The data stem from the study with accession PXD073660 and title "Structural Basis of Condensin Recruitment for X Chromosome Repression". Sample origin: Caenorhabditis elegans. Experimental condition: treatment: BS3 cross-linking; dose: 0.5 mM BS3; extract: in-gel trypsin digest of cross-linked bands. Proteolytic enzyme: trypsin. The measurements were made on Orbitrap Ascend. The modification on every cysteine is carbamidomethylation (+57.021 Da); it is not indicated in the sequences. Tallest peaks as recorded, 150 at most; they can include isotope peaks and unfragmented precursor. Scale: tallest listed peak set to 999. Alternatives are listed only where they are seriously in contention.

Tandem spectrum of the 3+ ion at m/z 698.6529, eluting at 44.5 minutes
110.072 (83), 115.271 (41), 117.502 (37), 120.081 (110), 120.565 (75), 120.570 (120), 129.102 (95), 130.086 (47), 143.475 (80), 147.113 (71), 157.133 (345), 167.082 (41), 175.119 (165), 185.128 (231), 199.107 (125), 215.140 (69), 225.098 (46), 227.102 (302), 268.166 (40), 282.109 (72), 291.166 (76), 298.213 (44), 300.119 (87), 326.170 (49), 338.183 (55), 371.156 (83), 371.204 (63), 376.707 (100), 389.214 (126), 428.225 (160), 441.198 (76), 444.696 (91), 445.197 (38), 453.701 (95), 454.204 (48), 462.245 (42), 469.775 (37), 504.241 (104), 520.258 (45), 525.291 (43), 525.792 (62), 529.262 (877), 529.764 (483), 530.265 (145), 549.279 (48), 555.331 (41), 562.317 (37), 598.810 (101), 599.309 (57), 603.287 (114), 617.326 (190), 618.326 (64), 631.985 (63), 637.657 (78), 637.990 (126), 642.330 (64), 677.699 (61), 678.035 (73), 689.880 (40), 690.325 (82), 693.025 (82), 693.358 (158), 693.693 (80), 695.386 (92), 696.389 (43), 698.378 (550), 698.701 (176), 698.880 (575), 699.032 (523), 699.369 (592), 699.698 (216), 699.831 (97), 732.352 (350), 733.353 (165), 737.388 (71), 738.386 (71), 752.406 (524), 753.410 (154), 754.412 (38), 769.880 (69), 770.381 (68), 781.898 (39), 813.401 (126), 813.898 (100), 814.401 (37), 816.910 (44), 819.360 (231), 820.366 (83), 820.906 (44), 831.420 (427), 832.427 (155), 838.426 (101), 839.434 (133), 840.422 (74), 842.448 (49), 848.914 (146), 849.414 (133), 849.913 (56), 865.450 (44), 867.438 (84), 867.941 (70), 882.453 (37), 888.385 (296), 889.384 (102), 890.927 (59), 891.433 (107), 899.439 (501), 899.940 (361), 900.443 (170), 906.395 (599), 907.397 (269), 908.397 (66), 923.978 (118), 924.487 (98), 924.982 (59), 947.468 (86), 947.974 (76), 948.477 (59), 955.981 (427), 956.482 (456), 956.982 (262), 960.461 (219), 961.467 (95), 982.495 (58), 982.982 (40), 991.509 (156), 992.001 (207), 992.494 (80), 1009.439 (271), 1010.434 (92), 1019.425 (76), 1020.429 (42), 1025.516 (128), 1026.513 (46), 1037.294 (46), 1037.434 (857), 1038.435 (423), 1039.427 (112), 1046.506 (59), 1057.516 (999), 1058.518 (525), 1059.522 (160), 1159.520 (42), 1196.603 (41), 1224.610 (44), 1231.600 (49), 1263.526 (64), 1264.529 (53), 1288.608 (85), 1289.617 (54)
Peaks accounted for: 175.12 (y(1)) | 199.11 (internal-PE-CO) | 227.10 (internal-PE) | 326.17 (internal-PEV) | 371.20 (y(3)-H2O) | 389.21 (y(3)) | 441.20 (internal-PEVD) | 444.70 (b(8)-H2O 2+) | 445.20 (b(8)-H2O 2+ isotope) | 453.70 (b(8) 2+) | 454.20 (b(8) 2+ isotope) | 504.24 (y(4)) | 520.26 (y(9)-H2O 2+) | 529.26 (y(9) 2+) | 529.76 (y(9) 2+ isotope) | 530.27 (y(9) 2+ 2nd isotope) | 603.29 (b(5)) | 617.33 (y(5)) | 618.33 (y(5) isotope) | 732.35 (y(6)) | 733.35 (y(6) isotope) | 819.36 (b(7)) | 820.37 (b(7) isotope) | 831.42 (y(7)) | 832.43 (y(7) isotope) | 888.39 (b(8)-H2O) | 889.38 (b(8)-H2O isotope) | 906.40 (b(8)) | 907.40 (b(8) isotope) | 908.40 (b(8) 2nd isotope) | 960.46 (y(8)) | 961.47 (y(8) isotope) | 1009.44 (a(9)) | 1010.43 (a(9) isotope) | 1019.43 (b(9)-H2O) | 1020.43 (b(9)-H2O isotope) | 1037.43 (b(9)) | 1038.44 (b(9) isotope) | 1057.52 (y(9)) | 1058.52 (y(9) isotope) | 1059.52 (y(9) 2nd isotope) | 1263.53 (b(11)) | 1264.53 (b(11) isotope)
Likeliest peptide: RPYADTDSMPEVDLDVDR
Estimated probability: 99%
PTMs: none
Formula: C87H136N24O34S
Monoisotopic mass: 2092.9371 Da
Intensity explained: 43%
Bond coverage: 11 of 17
From protein: Chromosome condensation protein dpy-27 (dpy-27, P48996)
Residues: 15-32
Order taken from the database: R1-D5, T6-D7, V16-D17